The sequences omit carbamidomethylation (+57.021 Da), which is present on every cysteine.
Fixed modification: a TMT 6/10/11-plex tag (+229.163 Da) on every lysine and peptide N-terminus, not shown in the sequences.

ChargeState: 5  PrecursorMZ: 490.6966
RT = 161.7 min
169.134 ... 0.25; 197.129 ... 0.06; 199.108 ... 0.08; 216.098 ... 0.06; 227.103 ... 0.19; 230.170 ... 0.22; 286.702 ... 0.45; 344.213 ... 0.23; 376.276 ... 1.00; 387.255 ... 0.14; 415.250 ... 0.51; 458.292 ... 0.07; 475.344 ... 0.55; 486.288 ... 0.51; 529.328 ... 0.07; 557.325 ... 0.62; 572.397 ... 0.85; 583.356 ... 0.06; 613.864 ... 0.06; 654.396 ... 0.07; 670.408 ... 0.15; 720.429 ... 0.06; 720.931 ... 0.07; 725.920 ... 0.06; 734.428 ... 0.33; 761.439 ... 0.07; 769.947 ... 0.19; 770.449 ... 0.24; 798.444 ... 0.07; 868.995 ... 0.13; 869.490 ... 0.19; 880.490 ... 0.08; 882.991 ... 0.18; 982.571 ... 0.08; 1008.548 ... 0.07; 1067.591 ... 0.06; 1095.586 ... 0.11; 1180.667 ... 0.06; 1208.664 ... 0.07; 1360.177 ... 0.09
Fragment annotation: 376.276 -> y1; 475.344 -> y2; 572.397 -> y3; 286.702 -> y3++; 344.213 -> b1; 415.250 -> b2; 486.288 -> b3; 557.325 -> b4; 670.408 -> b5; 734.428 -> b12++; 769.947 -> b13++; 882.991 -> b15++; 725.920 -> b12-NH3++; 761.439 -> b13-NH3++; 387.255 -> a2; 458.292 -> a3; 529.328 -> a4; 169.134 -> internal PV-CO; 197.129 -> internal PV; 199.108 -> internal PE-CO; 216.098 -> internal SQ; 227.103 -> internal PE; 230.170 -> cleaved tag; 770.449 -> b13++ 13C
Sequence: NAAALSQALRLEAPELPVK
Assignment confidence: 0.99
Mods: only the fixed ones
Molecular formula: C104[13C]8H191N27[15N]2O31
Calculated mass: 2448.4470 Da
Precursor error: -0.2 ppm
Explained intensity: 84%
Bond coverage: 11 of 18
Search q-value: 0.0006
From protein: Selenoprotein H (SELENOH, Q8IZQ5)
Protein positions: 50-68
Observed mass: 2448.447 Da
Order not fixed by the main ion series: S6-E12, P14-E15

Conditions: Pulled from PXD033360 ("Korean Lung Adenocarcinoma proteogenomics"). The sample originates from Homo sapiens. The sample: material: lung tissue; clinical group: never-smoker lung adenocarcinoma without EGFR or ALK alteration; extract: tryptic peptides, high-pH reversed-phase fraction, global proteome; fraction: 14. The proteins had been digested by trypsin. Acquired on Q Exactive with HCD.